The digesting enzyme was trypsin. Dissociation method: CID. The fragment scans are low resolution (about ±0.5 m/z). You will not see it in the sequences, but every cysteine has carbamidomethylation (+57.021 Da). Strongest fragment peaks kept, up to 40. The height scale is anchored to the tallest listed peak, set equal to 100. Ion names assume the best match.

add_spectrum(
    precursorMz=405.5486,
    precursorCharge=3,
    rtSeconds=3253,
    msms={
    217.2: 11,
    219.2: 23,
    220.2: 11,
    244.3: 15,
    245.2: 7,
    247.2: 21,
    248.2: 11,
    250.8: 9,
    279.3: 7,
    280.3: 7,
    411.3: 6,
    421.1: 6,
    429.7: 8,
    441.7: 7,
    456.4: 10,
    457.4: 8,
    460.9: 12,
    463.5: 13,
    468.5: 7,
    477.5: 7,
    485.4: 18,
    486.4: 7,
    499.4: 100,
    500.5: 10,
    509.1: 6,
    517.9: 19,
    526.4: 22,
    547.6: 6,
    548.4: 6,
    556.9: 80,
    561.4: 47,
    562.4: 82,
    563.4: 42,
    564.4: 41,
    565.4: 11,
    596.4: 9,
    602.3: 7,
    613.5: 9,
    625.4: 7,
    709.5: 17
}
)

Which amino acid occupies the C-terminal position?
K, lysine.

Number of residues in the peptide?
10 residues.

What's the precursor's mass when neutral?
Evaluating 3 × (m/z − 1.00728) gives 1213.624 Da.

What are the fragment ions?
244.3 [y2], 485.4 [y4], 613.5 [y5], 460.9 [y8²⁺], 602.3 [b5], 429.7 [b7²⁺], 596.4 [y5-NH3], 709.5 [y6-NH3]

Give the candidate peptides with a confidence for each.
1. YMHGIQQIPK (prob. 99%)

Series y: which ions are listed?
y2, y4, y5 and y8.

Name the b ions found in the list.
b5 and b7.